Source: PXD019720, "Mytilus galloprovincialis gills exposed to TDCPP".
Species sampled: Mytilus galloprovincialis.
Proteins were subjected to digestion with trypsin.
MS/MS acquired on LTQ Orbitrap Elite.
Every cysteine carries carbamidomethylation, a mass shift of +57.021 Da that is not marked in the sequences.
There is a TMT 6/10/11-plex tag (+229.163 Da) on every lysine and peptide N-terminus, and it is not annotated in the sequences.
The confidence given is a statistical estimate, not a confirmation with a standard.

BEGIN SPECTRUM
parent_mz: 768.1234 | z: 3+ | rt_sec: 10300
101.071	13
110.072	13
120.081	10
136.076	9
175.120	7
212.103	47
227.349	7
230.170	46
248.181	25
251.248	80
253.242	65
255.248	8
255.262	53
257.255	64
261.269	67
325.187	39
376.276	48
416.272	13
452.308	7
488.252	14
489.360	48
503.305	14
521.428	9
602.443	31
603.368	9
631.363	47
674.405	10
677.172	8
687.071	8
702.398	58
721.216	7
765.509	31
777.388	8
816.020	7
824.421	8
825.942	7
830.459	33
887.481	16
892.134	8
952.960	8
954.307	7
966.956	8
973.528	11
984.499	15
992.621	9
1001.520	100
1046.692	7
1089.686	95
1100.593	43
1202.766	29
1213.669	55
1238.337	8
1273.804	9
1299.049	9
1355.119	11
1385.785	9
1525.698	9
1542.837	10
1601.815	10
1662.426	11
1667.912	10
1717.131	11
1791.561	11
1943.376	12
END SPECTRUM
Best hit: SVSQAQGNVLPNLYLIK, firm, 99%
Mods: only the fixed ones
Calculated monoisotopic mass: 2301.3462 Da
Cleavages seen: 13 of 16
Organism: Mytilus galloprovincialis
Observed mass: 2301.348 Da
Annotation:
m/z 101.071: Imm-Q
m/z 136.076: Imm-Y
m/z 212.103: internal PN
m/z 230.170: whole tag
m/z 325.187: internal LPN
m/z 376.276: y1
m/z 416.272: b2
m/z 488.252: internal PNLY
m/z 489.360: y2
m/z 503.305: b3
m/z 602.443: y3
m/z 603.368: a4
m/z 631.363: b4
m/z 674.405: a5
m/z 702.398: b5
m/z 765.509: y4
m/z 830.459: b6
m/z 887.481: b7
m/z 973.528: a8
m/z 984.499: b8-NH3
m/z 1001.520: b8
m/z 1089.686: y7
m/z 1100.593: b9
m/z 1202.766: y8
m/z 1213.669: b10